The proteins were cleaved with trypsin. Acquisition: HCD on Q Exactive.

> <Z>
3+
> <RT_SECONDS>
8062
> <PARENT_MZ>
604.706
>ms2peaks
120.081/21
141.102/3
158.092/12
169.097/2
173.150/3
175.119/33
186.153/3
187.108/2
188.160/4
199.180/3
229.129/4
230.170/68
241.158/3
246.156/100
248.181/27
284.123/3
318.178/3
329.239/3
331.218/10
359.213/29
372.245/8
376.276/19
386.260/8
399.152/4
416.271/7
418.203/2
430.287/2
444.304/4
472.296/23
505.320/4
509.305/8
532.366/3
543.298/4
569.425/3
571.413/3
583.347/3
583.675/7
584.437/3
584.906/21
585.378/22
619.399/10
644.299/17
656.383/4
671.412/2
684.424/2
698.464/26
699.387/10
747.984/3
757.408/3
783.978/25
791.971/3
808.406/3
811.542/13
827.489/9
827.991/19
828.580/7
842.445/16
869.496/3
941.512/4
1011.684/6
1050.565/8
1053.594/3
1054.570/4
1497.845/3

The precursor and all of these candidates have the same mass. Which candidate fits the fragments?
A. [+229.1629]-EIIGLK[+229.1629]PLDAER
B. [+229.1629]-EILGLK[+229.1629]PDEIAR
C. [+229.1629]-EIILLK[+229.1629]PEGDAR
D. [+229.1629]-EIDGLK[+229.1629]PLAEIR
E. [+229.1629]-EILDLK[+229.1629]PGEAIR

Answer: C
Matched b and y ions by option: 4 for A, 6 for B, 11 for C, 3 for D and 4 for E.

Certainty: confident
Peak identities: y1-NH3 (158.092), y1 (175.119), y2-NH3 (229.129), tag ion (230.170), y2 (246.156), internal PEG (284.123), a1 (331.218), b1 (359.213), internal PEGD (399.152), y4 (418.203), a2 (444.304), b2 (472.296), internal LLK[+229.1629] (584.437), b6^2 (584.906), b3 (585.378), y6 (644.299), b4 (698.464), b10^2 (783.978), b5 (811.542)